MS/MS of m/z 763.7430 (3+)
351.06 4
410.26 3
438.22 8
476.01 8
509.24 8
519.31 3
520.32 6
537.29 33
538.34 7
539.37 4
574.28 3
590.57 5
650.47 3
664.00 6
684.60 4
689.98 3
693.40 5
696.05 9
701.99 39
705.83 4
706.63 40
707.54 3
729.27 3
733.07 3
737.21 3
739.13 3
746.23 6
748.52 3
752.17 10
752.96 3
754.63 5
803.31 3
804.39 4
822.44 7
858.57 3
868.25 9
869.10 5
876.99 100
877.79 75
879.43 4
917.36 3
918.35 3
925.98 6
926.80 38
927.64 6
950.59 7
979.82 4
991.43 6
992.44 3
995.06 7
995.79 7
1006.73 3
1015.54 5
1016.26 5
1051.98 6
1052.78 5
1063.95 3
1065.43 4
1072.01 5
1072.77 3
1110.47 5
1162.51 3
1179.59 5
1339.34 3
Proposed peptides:
1) SVNHVPEDILNDK(+6)ELNEAIK(+6)	90%
Modified residues: a heavy SILAC label on K13 and a heavy SILAC label on K20; Calculated mass: 2288.2051 Da; Explained intensity: 54%; Bonds covered: 8 of 19; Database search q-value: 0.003; Observed mass: 2288.207 Da; Residues the ladder does not order: S1-V2, P6-D8, L10-K13, L15-K20
Peak labels: 876.99 (y15++), 706.63 (y12++), 701.99 (y18+++), 926.80 (y16++), 537.29 (b5), 868.25 (y15-H2O++), 696.05 (y18-H2O+++ or y18-NH3+++), 509.24 (a5), 438.22 (b4), 538.34 (b5 M+1), 995.06 (y17++), 822.44 (y7), 991.43 (b9), 693.40 (y6), 519.31 (b5-H2O), 410.26 (a4), 992.44 (b9 M+1)

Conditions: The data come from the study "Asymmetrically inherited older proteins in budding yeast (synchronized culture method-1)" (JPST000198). The sample was sourced from Saccharomyces cerevisiae. Experimental condition: material: daughter cells; treatment: alpha-factor synchronization; time: one cell cycle after G1 release; fraction: fraction 5. Digestion was done with trypsin. Acquired on LTQ Orbitrap. Fragment m/z values are accurate only to about 0.5.